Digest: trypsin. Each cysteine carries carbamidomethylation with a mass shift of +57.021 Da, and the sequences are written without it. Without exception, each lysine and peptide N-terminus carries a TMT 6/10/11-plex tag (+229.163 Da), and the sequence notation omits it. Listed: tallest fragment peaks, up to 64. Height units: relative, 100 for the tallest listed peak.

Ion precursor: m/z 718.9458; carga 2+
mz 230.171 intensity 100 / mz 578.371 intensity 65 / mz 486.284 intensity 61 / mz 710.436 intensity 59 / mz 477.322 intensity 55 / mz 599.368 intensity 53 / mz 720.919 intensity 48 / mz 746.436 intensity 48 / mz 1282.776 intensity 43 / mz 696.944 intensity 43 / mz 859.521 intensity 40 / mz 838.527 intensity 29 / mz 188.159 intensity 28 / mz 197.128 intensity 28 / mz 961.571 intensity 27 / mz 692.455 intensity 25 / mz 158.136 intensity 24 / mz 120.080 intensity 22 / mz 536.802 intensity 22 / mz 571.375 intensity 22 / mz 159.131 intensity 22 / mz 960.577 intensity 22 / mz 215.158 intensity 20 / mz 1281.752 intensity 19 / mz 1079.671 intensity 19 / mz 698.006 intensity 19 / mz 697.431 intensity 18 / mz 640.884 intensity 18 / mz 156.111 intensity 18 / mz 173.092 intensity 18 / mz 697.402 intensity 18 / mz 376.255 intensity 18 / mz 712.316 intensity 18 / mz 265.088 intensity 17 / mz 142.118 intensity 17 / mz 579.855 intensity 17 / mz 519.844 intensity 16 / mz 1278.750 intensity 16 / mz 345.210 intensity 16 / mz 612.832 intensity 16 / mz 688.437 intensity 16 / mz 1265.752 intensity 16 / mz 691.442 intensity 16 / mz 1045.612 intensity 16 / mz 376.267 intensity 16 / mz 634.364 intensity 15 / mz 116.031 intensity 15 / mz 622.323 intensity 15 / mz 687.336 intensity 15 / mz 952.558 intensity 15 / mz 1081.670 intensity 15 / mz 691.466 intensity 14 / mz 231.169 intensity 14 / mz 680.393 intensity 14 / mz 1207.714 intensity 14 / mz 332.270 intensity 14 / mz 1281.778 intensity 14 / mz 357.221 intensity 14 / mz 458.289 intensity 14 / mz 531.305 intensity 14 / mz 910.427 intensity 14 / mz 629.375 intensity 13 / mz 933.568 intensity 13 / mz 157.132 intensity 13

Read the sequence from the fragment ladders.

With a charge of 2+, the precursor at m/z 718.9458 amounts to 1435.877 Da as a neutral molecule.

We read the y series from the C-terminus, starting from water plus a proton (19.018):
y2 477.322: +458.304 = possibly K(+229.16) + T
y3 578.371: +101.049 = T
y4 691.466: +113.095 = L/I
y5 838.527: +147.061 = F
y7 1079.671: +241.144 = possibly L/I + Q
Last y ion to MH+: 357.21 = Q with the terminal +229.16

Start at 1.007 (a proton) and follow the b series from the N-terminus:
b2 486.284: +485.277 = a gap consistent with Q + Q, after taking off the terminal +229.16
b3 599.368: +113.084 = L/I
b4 746.436: +147.068 = F
b5 859.521: +113.085 = L/I
b6 960.577: +101.056 = T
From the final b ion to the full peptide (MH+, water subtracted): 458.30 = possibly K(+229.16) + T

Across the two ladders, b 486.284 to the complement of y 1079.671: 128.06 = Q

These steps get as far as QQLFLT{458.304}, leaving the gaps open. Mass does not tell L from I, so L stands for either.

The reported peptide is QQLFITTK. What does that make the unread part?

Gap 458.304 -> TK[TMT6plex] (458.306)
The whole peptide comes to 1435.880 Da, against 1435.877 measured.

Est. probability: 99%
Matched peaks:
- 477.322: y2
- 578.371: y3
- 691.466: y4
- 838.527: y5
- 1079.671: y7
- 486.284: b2
- 599.368: b3
- 746.436: b4
- 859.521: b5
- 960.577: b6
- 458.289: a2
- 571.375: a3
- 710.436: precursor-NH3(2+)
- 120.080: Imm-F
- 230.171: cleaved tag